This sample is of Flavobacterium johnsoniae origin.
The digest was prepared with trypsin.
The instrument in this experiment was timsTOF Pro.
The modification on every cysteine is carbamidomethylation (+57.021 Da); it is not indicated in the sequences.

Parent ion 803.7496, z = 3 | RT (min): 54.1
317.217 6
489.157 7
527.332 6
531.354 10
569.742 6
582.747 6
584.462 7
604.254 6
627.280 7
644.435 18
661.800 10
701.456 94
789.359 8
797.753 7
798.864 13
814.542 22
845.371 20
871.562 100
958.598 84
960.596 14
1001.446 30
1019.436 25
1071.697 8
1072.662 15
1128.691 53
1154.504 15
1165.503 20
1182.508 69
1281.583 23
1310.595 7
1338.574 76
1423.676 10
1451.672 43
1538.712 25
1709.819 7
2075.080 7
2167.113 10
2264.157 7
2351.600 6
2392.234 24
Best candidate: DKPM(ox)DELSSYVGISGLGLTLGLK
Confidence in the match: 45%
Competing matches: DKPM(ox)DELSSYVGISGLGLTLGIK, 45%
The I/L forms fit the peaks equally well.
Observed mass: 2408.227 Da
Ion assignments, assuming the first: 317.217: y3, 527.332: y11-18^2, 531.354: y5, 582.747: b10-18^2, 644.435: y6, 701.456: y7, 789.359: b15-18^2, 797.753: p-18^3, 814.542: y8, 845.371: b7, 871.562: y9, 958.598: y10, 1019.436: b9, 1071.697: y11, 1128.691: y12, 1154.504: a10, 1182.508: b10, 1281.583: b11, 1310.595: a12, 1338.574: b12, 1423.676: a13, 1451.672: b13, 1538.712: b14